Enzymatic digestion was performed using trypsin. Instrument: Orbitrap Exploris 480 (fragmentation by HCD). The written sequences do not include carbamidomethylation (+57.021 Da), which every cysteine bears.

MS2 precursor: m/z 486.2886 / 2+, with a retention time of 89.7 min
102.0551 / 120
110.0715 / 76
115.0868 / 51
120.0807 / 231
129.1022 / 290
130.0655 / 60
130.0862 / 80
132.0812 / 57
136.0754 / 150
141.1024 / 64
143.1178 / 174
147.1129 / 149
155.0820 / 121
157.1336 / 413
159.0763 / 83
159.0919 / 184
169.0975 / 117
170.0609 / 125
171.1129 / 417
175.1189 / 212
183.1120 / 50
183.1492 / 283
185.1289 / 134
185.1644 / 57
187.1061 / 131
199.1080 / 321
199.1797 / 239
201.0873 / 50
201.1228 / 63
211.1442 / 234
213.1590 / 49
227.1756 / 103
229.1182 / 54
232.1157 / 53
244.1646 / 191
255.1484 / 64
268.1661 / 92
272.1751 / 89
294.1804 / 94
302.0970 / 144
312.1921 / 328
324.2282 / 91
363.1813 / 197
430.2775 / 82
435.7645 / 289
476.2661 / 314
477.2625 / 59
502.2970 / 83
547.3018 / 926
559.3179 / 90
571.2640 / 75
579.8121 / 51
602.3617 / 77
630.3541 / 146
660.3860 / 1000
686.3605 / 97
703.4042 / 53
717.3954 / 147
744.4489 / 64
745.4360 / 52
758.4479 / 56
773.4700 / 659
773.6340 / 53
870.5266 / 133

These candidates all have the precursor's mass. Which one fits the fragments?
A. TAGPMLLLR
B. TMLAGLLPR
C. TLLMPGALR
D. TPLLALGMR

TPLLALGMR, candidate D. Number of matched b and y ions: 3 for A, 4 for B, 3 for C and 10 for D.

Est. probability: 99%
What each peak is: int LA-CO 157.1336, a(2) 171.1129, y(1) 175.1189, int PL-CO 183.1492, int LA 185.1289, b(2) 199.1080, int LL-CO 199.1797, int PL 211.1442, int LL 227.1756, b(3)-H2O 294.1804, b(3) 312.1921, int PLL 324.2282, y(3) 363.1813, y(8)(2+) 435.7645, y(4) 476.2661, y(5) 547.3018, y(6) 660.3860, y(7) 773.4700, y(8) 870.5266